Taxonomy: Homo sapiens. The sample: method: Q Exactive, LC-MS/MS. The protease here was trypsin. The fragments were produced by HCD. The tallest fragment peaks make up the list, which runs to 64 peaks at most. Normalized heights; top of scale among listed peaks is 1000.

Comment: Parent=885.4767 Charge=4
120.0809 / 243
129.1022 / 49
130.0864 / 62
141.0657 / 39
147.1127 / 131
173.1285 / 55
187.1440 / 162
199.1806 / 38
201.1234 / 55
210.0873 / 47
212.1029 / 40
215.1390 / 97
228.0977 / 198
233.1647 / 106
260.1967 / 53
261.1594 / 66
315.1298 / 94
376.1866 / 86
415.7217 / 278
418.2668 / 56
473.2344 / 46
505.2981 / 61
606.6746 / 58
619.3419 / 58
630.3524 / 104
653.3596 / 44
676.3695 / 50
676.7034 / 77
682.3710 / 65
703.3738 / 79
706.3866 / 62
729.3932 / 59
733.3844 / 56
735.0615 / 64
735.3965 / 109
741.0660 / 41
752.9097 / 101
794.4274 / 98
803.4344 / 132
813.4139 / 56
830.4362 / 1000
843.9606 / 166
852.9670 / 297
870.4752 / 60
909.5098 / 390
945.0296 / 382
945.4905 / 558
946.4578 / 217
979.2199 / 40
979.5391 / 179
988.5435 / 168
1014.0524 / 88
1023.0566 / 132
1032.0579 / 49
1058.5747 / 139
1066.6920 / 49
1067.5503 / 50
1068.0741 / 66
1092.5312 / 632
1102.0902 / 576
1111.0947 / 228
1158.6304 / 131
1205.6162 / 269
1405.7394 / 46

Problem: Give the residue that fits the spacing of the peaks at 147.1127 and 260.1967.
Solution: The difference is 113.0840, which corresponds to leucine or isoleucine (L/I), residue mass 113.0841.

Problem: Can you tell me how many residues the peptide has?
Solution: Residue count: 33.

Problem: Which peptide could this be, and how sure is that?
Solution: TILDELIQRGHEVTVLASSASILFDPNNSSALK
Certainty: secure, 98%

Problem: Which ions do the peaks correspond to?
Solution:
mz,ion
147.1127,y1
260.1967,y2
418.2668,y4
505.2981,y5
619.3419,y6
733.3844,y7
830.4362,y8
415.7217,y8^2+
473.2344,y9^2+
1092.5312,y10
1205.6162,y11
215.1390,b2
1405.7394,b12
703.3738,b12^2+
752.9097,b13^2+
803.4344,b14^2+
852.9670,b15^2+
909.5098,b16^2+
606.6746,b16^3+
945.0296,b17^2+
630.3524,b17^3+
988.5435,b18^2+
1032.0579,b19^2+
1111.0947,b21^2+
741.0660,b21^3+
129.1022,y1-H2O
130.0864,y1-NH3
201.1234,y4-NH3^2+
813.4139,y8-NH3
794.4274,b14-H2O^2+
843.9606,b15-H2O^2+
979.5391,b18-H2O^2+
1023.0566,b19-H2O^2+
1058.5747,b20-H2O^2+
1102.0902,b21-H2O^2+
1158.6304,b22-H2O^2+
187.1440,a2
212.1029,int(PN)
233.1647,int(LF-CO)
261.1594,int(LF)
376.1866,int(LFD)
120.0809,F immonium